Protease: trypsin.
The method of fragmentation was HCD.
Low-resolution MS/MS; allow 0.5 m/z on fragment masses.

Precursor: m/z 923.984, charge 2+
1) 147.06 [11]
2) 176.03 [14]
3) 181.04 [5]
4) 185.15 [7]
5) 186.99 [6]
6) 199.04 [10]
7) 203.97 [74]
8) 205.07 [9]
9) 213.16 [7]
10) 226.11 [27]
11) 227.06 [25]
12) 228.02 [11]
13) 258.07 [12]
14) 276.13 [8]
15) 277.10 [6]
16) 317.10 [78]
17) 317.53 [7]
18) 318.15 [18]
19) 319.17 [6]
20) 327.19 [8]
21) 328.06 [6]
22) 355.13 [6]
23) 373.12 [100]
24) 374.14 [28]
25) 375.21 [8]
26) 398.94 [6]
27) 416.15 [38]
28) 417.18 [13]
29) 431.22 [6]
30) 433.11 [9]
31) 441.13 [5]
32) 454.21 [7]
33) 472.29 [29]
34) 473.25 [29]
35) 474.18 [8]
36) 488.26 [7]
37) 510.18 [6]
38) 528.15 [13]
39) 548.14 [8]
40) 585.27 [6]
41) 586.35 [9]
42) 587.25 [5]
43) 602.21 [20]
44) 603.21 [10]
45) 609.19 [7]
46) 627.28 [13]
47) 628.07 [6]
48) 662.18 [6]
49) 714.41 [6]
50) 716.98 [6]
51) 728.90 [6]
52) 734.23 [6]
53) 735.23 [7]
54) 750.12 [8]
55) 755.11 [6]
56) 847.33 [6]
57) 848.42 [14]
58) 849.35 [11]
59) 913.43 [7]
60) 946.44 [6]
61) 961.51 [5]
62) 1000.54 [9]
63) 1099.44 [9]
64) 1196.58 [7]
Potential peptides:
1) [Carbamyl]-C[Carbamidomethyl]LVGEFVSDVLLVPEK	90%
Modifications: carbamylation on the N-terminus and carbamidomethylation on C1 | Calculated mass: 1845.9546 Da | Intensity explained: 53% | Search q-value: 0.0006 | Neutral mass: 1845.953 Da | Order taken from the database: G4-E5, F6-V7, S8-L11
Matched peaks: 373.12 = y3, 317.10 = b2, 203.97 = b1, 416.15 = b3, 472.29 = y4, 374.14 = y3+i, 602.21 = b5, 176.03 = a1, 848.42 = b7, 417.18 = b3+i, 258.07 = y2-18, 147.06 = y1, 603.21 = b5+i, 276.13 = y2, 454.21 = y4-18, 355.13 = y3-18, 585.27 = y5